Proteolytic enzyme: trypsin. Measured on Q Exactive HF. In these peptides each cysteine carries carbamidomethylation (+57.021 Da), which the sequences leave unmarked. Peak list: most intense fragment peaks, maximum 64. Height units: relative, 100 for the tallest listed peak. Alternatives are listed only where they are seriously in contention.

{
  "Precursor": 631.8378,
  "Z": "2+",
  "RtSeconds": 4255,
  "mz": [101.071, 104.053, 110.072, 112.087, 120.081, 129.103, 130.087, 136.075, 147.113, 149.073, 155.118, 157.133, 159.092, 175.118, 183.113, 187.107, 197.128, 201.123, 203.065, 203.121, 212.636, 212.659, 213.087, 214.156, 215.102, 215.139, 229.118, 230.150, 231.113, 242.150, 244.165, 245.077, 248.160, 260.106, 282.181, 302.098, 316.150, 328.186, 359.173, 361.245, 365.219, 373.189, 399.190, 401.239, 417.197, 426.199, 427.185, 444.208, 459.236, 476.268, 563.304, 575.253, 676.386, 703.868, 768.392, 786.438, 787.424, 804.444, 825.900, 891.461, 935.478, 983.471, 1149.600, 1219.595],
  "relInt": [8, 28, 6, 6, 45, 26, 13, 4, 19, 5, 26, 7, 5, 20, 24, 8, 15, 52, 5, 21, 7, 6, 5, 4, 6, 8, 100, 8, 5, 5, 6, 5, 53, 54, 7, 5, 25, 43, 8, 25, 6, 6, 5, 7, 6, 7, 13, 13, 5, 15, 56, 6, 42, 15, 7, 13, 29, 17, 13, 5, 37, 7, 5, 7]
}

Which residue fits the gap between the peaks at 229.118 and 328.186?
Observed difference: 99.068. Matching residue: valine (V). Residue mass: 99.068.

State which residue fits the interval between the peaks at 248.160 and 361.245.
Spacing 113.085 -> leucine or isoleucine (L/I), residue mass 113.084.

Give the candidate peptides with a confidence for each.
LDVMQISDITK (prob. 99%)

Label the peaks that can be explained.
imm(Q) at 101.071, imm(M) at 104.053, y(1)-H2O at 129.103, y(1)-NH3 at 130.087, y(1) at 147.113, DV-CO internal at 187.107, IT-H2O internal at 197.128, a(2) at 201.123, SD internal at 203.065, QI-CO internal at 214.156, DV internal at 215.102, IT internal at 215.139, b(2) at 229.118, y(2)-H2O at 230.150, QI internal at 242.150, y(2) at 248.160, MQ internal at 260.106, ISD internal at 316.150, b(3) at 328.186, VMQ internal at 359.173, y(3) at 361.245, MQI internal at 373.189, SDIT internal at 417.197, QISD internal at 444.208, y(4) at 476.268, y(5) at 563.304, y(6) at 676.386, y(7)-H2O at 786.438, y(7)-NH3 at 787.424, y(7) at 804.444, y(8) at 935.478

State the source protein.
Electron transfer flavoprotein subunit alpha (SAMN04488557_3623, A0A1I7NU88, Hyphomicrobium facile), residues 106 to 116.

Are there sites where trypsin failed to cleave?
No missed cleavages.

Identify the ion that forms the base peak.
The signal at m/z 229.118 is annotated b(2): the first 2 residues (LD), charge 1+.